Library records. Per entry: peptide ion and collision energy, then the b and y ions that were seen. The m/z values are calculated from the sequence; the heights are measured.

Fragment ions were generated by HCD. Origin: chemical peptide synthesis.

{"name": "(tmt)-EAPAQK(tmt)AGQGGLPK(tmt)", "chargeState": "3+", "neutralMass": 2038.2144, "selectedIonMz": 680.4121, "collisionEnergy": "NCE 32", "Mz": [237.1679,359.2128,376.2757,430.2499,473.3285,527.3027,542.3318,577.8503,586.4125,598.3398,606.3611,643.4340,657.4189,670.3903,698.9011,700.4555,721.4482,726.3984,727.4118,756.9667,783.9539,805.4932,828.5141,832.4802,841.0117,885.5355,956.5726,1083.6562,1566.9004], "height": [2,51,15,55,100,4,33,39,5,8,23,13,18,46,18,33,9,9,41,7,75,96,6,4,57,26,17,2,5], "annotation": ["y2²⁺","b1","y1","b2","y2","b3","b6²⁺","b7²⁺","y3","b4","b8²⁺","y4","y9²⁺","b9²⁺","b10²⁺","y5","y10²⁺","b5","b11²⁺","y11²⁺","b12²⁺","y12²⁺","y6","b13²⁺","y13²⁺","y7","y8","b6","b12"]}

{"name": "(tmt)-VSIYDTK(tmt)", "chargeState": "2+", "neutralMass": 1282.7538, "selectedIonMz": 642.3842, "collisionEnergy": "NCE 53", "Mz": [329.2386,376.2757,416.2707,477.3234,529.3547,592.3503,692.4180,755.4137,807.4450], "height": [90,24,100,46,15,5,3,5,7], "annotation": ["b1","y1","b2","y2","b3","y3","b4","y4","b5"]}

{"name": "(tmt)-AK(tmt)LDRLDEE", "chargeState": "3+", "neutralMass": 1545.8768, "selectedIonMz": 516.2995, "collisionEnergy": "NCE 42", "Mz": [148.0604,301.2073,329.7362,386.2783,443.7917,521.8423,623.8456,635.8978,661.3151,776.3421,886.5762,889.4261], "height": [24,13,16,17,100,12,10,6,45,8,5,12], "annotation": ["y1","b1","b2²⁺","b3²⁺","b4²⁺","b5²⁺","y8²⁺","b7²⁺","y5","y6","b4","y7"]}

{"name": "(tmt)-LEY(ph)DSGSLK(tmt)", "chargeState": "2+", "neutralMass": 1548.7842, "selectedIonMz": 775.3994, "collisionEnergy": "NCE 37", "Mz": [343.2543,376.2757,472.2969,489.3598,576.3918,633.4133,715.3265,720.4453,830.3535,835.4723,917.3855,974.4070,1061.4390,1078.5020,1174.5231,1207.5446], "height": [64,100,66,29,19,26,15,82,67,21,8,9,10,12,8,7], "annotation": ["b1","y1","b2","y2","y3","y4","b3","y5","b4","y6","b5","b6","b7","y7","b8","y8"]}